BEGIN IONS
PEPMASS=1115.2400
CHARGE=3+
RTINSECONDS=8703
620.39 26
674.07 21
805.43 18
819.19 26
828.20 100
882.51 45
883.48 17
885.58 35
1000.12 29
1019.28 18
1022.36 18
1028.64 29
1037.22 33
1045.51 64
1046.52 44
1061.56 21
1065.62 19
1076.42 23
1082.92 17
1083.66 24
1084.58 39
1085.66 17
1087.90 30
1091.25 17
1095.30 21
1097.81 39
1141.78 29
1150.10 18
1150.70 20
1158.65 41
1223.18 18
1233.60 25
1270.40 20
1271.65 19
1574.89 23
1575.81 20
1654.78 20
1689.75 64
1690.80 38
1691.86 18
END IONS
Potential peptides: {"[+229.1629]-M[+15.9949]DLTVNGEQLDLDPGQTLIYYVDEK[+229.1629]": 0.90}
Mods: a TMT 6/10/11-plex tag on the N-terminus, oxidation on M1 and a TMT 6/10/11-plex tag on K25
Chemical formula: C142[13C]8H237N31[15N]2O50S
Error: +1.0 ppm
Explained intensity: 65%
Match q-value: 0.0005
Precursor neutral mass: 3342.698 Da
Stretches of unproven order: M1-V5, N6-Q9, D11-L12, P14-T17, Y21-V22, D23-K25
Identified fragments: y12^2+ (828.20), b13 (1689.75), y6 (1045.51), y5 (882.51), y6 iso1 (1046.52), y7 (1158.65), b18-18^2+ (1084.58), b13 iso1 (1690.80), y13^2+ (885.58), b17^2+ (1037.22), y3 (620.39), y12-18^2+ (819.19), b9 (1233.60), b12 (1574.89), b10^2+ (674.07), b12 iso1 (1575.81), y12 (1654.78), y20^2+ (1270.40), y8 (1271.65), b19^2+ (1150.10), b5 (805.43), y5 iso1 (883.48)

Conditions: The sample derives from Homo sapiens. Proteolysis was carried out with trypsin. Data were collected with CID fragmentation on Orbitrap Fusion Lumos. Low-resolution MS/MS; allow 0.5 m/z on fragment masses.